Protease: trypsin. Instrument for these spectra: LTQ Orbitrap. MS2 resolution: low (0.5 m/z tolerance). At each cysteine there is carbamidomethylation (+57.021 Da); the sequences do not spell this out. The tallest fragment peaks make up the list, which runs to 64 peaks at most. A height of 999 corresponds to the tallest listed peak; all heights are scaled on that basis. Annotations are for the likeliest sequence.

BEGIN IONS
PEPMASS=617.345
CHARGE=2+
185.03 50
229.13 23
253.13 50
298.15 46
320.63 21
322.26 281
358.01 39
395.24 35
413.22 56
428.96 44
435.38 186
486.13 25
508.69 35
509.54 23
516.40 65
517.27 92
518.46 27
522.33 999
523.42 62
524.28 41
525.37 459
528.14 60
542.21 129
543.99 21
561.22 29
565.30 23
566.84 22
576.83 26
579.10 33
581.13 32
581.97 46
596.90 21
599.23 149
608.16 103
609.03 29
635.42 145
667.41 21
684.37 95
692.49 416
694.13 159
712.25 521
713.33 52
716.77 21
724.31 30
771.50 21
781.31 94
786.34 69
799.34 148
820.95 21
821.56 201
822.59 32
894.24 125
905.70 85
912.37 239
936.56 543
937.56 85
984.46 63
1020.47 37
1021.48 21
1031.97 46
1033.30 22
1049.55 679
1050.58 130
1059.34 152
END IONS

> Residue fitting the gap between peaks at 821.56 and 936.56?
The residue mass of aspartate (D) is 115.03, which matches the gap of 115.00.

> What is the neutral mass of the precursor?
1232.675 Da. Working: subtract the proton mass 1.00728 from the m/z, then multiply by 2.

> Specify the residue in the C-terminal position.
Arginine, symbol R.

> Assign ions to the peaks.
| m/z | ion |
|---|---|
| 322.26 | y2 +FR |
| 435.38 | y3 +L |
| 522.33 | y4 +S |
| 635.42 | y5 +I |
| 692.49 | y6 +G |
| 821.56 | y7 +E |
| 936.56 | y8 +D |
| 1049.55 | y9 +L |
| 525.37 | y9 2+ |
| 581.97 | y10 2+ +I |
| 185.03 | b2 +AI |
| 298.15 | b3 +L |
| 413.22 | b4 +D |
| 542.21 | b5 +E |
| 599.23 | b6 +G |
| 712.25 | b7 +I |
| 799.34 | b8 +S |
| 912.37 | b9 +L |
| 1059.34 | b10 +F |
| 395.24 | b4-H2O |
| 781.31 | b8-H2O |
| 684.37 | a7 |
| 608.16 | precursor-H2O 2+ |
| 523.42 | y4 M+1 |
| 713.33 | b7 M+1 |
| 822.59 | y7 M+1 |
| 937.56 | y8 M+1 |
| 1050.58 | y9 M+1 |

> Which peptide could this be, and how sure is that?
1. AILDEGISLFR (confidence 99%)

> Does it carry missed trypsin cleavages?
No missed cleavages.

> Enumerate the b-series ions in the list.
b2, b3, b4, b5, b6, b7, b8, b9 and b10.